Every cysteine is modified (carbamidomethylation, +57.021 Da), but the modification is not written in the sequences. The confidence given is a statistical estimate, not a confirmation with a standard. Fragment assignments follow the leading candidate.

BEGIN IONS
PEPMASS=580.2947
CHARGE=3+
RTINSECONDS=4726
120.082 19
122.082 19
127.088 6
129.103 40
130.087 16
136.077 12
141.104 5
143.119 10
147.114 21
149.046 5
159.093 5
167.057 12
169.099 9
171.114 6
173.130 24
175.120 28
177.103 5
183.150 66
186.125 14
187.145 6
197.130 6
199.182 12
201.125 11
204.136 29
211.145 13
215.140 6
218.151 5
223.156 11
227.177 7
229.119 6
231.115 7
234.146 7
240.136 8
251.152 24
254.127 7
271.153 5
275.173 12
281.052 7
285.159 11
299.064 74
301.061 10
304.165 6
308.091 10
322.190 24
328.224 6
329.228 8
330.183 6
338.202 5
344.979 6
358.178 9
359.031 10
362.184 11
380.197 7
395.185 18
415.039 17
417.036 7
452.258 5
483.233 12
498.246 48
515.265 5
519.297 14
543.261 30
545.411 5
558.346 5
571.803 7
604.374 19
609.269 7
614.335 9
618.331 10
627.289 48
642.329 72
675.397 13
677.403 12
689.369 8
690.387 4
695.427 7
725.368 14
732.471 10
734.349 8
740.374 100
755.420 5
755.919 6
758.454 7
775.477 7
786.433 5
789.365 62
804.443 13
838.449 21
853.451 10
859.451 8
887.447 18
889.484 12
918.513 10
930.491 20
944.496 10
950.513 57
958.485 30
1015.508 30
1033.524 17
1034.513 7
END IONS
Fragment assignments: 136.08 is imm Y | 175.12 is y1 | 223.16 is a2 | 251.15 is b2 | 304.17 is y2 | 362.18 is b3-18 | 380.20 is b3 | 395.19 is b6(2+) | 498.25 is y4 | 515.27 is a4 | 543.26 is b4 | 614.34 is a5 | 627.29 is y5 | 642.33 is b5 | 725.37 is b6-64 | 740.37 is y6 | 789.37 is b6 | 853.45 is y7 | 950.51 is y8
Proposed sequence: HLEYVM(ox)PIIEGHER (very high, 99%)
Modified residues: oxidation on M6
Mass error: +6.6 ppm
Matched intensity: 36%
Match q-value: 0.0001
Precursor neutral mass: 1737.862 Da

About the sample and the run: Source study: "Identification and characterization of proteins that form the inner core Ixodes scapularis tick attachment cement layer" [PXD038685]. The study covers Ixodes scapularis and Oryctolagus cuniculus. Experimental condition: extract: urea protein extract, trypsin digest. Digest: trypsin. Spectra were acquired on Q Exactive HF.